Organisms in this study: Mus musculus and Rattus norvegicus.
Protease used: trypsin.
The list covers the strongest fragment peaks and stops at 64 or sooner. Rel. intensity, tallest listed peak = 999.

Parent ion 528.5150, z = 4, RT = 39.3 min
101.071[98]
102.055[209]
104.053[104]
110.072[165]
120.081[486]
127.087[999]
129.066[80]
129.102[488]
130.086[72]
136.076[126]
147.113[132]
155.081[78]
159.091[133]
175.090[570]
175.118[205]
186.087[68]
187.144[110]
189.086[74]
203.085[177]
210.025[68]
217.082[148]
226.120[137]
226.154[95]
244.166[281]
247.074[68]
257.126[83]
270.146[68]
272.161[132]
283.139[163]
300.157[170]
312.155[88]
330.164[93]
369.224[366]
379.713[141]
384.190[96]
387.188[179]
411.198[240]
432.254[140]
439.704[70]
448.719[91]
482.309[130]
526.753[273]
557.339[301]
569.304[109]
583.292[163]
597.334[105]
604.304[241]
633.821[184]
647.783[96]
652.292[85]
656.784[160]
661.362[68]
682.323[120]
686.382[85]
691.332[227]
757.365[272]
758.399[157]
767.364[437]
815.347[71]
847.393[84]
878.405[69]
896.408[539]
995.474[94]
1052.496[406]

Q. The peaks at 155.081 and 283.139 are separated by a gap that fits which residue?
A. A difference of 128.058 is observed; it matches glutamine (Q), residue mass 128.059.

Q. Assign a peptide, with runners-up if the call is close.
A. PGQQFTWEHSNLEANKPK (99%)

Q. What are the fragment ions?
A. y1 (147.11); y2 (244.17); y5 (557.34); y6 (686.38); y10 2+ (569.30); y11 2+ (633.82); b2 (155.08); b3 (283.14); b4 (411.20); b11 2+ (656.78); y1-H2O (129.10); y1-NH3 (130.09); y2-H2O (226.15); b11-H2O 2+ (647.78); a2 (127.09); Imm-Q (101.07); Imm-E (102.06); Imm-H (110.07); Imm-F (120.08); Imm-W (159.09)

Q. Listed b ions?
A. b2, b3, b4 and b11.

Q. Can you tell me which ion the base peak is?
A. The peak at m/z 127.087 is assigned to a2, which represents the first 2 residues (PG), charge 1+, minus CO.

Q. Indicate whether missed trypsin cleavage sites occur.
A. Zero.